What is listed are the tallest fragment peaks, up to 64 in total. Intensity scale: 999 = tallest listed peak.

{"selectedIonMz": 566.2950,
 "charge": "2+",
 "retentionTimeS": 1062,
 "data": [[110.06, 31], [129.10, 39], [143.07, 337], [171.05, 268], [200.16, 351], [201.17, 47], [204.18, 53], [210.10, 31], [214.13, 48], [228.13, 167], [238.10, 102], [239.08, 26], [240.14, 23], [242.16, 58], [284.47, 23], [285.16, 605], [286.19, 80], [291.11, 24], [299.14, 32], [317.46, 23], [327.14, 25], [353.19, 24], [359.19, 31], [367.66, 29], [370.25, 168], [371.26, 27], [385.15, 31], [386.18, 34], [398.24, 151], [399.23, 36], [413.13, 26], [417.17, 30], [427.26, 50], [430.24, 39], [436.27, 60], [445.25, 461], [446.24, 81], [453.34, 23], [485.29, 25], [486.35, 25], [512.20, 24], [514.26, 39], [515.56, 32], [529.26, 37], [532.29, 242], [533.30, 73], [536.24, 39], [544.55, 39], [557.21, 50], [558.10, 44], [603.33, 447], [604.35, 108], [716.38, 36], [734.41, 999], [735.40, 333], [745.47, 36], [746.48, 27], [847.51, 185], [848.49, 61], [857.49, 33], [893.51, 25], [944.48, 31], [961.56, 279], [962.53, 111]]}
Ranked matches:
* AVNIMASPGSGK (confidence 0.99)
Modifications: none; Elemental formula: C47H82N14O16S; Calculated monoisotopic mass: 1130.5754 Da; Precursor error: +0.0 ppm; Protein match: Hydrogenase accessory protein HypB (Ccel_3363, B8I1L7); Protein positions: 31-42
Fragment assignments: y2 at 204.18; y3 at 291.11; y5 at 445.25; y6 at 532.29; y7 at 603.33; y8 at 734.41; y8^2 at 367.66; y9 at 847.51; y10 at 961.56; b2 at 171.05; b3 at 285.16; b4 at 398.24; b5 at 529.26; y1-18 at 129.10; y5-18 at 427.26; y6-18 at 514.26; y8-18 at 716.38; y10-17 at 944.48; b5-17 at 512.20; a2 at 143.07; a4 at 370.25; b4 M+1 at 399.23; y5 M+1 at 446.24; y6 M+1 at 533.30; y7 M+1 at 604.35; y8 M+1 at 735.40; y9 M+1 at 848.49; y10 M+1 at 962.53

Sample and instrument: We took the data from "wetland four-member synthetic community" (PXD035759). The sample: organism: Ruminiclostridium cellulolyticum + Desulfovibrio vulgaris + Methanospirillum hungatei + Methanosaeta concilii; strain: H10 + Hildenborough + JF-1 + GP6; material: cells (quad-culture cell pellet); medium: modified VM medium with 10 g/L cellulose. Enzymatic digestion was performed using trypsin. The instrument was LTQ Orbitrap Elite, and the fragmentation method was HCD. Fragments were measured at unit resolution, so match them within 0.5 m/z.